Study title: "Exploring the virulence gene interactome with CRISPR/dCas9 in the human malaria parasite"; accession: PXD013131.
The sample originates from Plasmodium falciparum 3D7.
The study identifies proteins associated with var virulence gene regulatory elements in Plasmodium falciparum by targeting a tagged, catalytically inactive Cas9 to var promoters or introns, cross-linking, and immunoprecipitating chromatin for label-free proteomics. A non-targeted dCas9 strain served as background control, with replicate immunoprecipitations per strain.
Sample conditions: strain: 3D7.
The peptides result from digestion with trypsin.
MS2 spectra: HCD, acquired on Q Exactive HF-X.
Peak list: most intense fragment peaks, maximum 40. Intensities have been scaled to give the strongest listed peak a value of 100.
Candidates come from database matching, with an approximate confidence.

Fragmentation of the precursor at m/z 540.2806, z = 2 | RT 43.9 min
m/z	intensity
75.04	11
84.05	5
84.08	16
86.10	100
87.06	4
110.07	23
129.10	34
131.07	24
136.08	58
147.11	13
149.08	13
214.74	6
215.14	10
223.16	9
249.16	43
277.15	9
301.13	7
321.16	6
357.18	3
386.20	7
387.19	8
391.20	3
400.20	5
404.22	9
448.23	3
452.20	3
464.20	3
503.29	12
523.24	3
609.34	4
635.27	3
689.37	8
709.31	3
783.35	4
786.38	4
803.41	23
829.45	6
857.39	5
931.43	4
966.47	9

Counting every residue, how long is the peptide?
Its length is 8 residues.

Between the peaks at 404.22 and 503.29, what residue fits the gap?
The residue matching the gap of 99.07 is valine (V), residue mass 99.07.

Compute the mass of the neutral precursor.
Subtract 1.00728 from the m/z and multiply the result by 2: 1078.547 Da.

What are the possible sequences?
1. IYNWVQEK: 0.99

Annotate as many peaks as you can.
147.11,y1
404.22,y3
503.29,y4
689.37,y5
803.41,y6
966.47,y7
277.15,b2
391.20,b3
129.10,y1-H2O
386.20,y3-H2O
387.19,y3-NH3
786.38,y6-NH3
249.16,a2
301.13,int NW
357.18,int VQE
400.20,int NWV
464.20,int YNW
84.05,E-H2O immonium
84.08,K-NH3 immonium
86.10,L/I immonium
87.06,N immonium
136.08,Y immonium

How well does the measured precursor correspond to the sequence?
A theoretical m/z of 540.2796 puts the error at +1.8 ppm.